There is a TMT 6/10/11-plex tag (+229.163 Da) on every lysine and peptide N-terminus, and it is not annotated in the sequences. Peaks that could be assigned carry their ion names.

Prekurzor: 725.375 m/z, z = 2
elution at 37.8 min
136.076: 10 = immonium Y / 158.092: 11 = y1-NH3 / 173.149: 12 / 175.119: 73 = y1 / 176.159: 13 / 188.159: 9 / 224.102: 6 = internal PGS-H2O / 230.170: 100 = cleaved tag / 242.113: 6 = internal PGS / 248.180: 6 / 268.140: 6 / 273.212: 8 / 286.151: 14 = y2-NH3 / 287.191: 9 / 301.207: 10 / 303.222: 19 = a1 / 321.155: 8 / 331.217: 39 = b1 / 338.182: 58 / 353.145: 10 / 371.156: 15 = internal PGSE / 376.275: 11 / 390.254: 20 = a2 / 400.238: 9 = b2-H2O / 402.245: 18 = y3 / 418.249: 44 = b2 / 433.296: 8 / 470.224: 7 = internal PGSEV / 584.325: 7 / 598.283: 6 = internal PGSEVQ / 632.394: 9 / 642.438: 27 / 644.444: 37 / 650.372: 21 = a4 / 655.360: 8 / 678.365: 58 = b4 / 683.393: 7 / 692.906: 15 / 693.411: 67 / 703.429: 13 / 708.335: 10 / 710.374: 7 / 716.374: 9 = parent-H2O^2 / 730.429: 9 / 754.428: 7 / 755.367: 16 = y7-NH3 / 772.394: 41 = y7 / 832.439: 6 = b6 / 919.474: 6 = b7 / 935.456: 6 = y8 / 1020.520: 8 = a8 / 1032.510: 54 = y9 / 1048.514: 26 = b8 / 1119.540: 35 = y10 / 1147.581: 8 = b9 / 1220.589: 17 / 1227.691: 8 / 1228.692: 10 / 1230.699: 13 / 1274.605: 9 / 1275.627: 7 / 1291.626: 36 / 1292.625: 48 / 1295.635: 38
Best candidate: TSPYPGSEVQR 99%
Modifications: only the fixed ones | Formula: C60[13C]4H101N16[15N]O21 | Matched intensity: 55% | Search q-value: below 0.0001 | Observed mass: 1448.735 Da | Order taken from the database: P5-G6

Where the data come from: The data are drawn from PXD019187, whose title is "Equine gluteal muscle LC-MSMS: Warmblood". Origin (species): Equus caballus. Proteins were cut into peptides with trypsin. Measurements were performed with Q Exactive HF as the instrument.